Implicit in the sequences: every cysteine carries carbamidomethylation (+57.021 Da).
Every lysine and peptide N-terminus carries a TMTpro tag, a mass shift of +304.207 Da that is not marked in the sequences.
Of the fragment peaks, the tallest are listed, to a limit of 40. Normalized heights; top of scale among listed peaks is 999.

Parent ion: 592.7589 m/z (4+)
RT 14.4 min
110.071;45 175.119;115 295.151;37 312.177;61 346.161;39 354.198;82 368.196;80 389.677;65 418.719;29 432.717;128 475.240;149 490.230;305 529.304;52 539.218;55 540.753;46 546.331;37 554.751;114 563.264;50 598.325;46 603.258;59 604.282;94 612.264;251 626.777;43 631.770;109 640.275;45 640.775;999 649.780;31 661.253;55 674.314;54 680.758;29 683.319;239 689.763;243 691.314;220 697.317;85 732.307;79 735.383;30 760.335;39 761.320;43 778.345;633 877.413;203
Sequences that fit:
#1 SHS(ph)HEDEDGIVSSEYHR | 80%
#2 S(ph)HSHEDEDGIVSSEYHR | 20%
Localization is not certain.
Protein: Histidine rich calcium binding protein (Hrc, G5E8J6)
Location: 139-155
Taxon: Mus musculus
Observed mass: 2367.006 Da
Assigned peaks (first sequence): H immonium = 110.071 | y1 = 175.119 | y2-NH3 = 295.151 | y2 = 312.177 | y5²⁺ = 346.161 | b4-H3PO4²⁺ = 368.196 | y6²⁺ = 389.677 | b5-H3PO4²⁺ = 432.717 | y3 = 475.240 | b6-H3PO4²⁺ = 490.230 | b2 = 529.304 | b6²⁺ = 539.218 | b7-H3PO4²⁺ = 554.751 | b3-H3PO4 = 598.325 | y4 = 604.282 | b8-H3PO4²⁺ = 612.264 | b9-H3PO4²⁺ = 640.775 | b8²⁺ = 661.253 | b9-H2O²⁺ = 680.758 | b9²⁺ = 689.763 | y5 = 691.314 | b10-H3PO4²⁺ = 697.317 | b4-H3PO4 = 735.383 | y6-H2O = 760.335 | y6-NH3 = 761.320 | y6 = 778.345 | y7 = 877.413

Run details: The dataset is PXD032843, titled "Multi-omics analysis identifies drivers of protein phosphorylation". The material is from Mus musculus. Experimental condition: strain: Collaborative Cross strains (mixed in multiplex); material: heart; treatment: fasted 6 hours; extract: Fe-NTA phosphopeptide enrichment; multiplexed samples: male and female mice of 58 Collaborative Cross strains plus pooled reference. Digestion of the proteins employed trypsin. Fragmented using HCD.